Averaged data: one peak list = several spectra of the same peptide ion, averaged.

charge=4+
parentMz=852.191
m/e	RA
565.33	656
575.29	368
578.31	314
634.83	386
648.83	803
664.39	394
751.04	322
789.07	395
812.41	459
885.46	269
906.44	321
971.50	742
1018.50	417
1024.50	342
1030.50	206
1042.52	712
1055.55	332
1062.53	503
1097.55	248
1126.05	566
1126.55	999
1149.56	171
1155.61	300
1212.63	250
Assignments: y5 at 565.33; b10++ at 575.29; y10++ at 578.31; b11++ at 648.83; y6 at 664.39; b23+++ at 751.04; b25+++ at 812.41; y18++ at 885.46; y8 at 971.50; b9-NH3 at 1018.50; y9-H2O at 1024.50; b30+++ at 1030.50; y9 at 1042.52; y22++ at 1055.55; b22++ at 1097.55; b23++ at 1126.05; b23++ iso1 at 1126.55; b10 at 1149.56; y10 at 1155.61; y11 at 1212.63
Best hit: LHVHIASYNNFPTAAGLASSAAGLAC(cam)FVFTLGK - 90%
Mods: carbamidomethylation on C26 | Theoretical neutral mass: 3404.7340 Da | Matched intensity: 85%

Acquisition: Sample from Zea mays. Fragmentation by CID.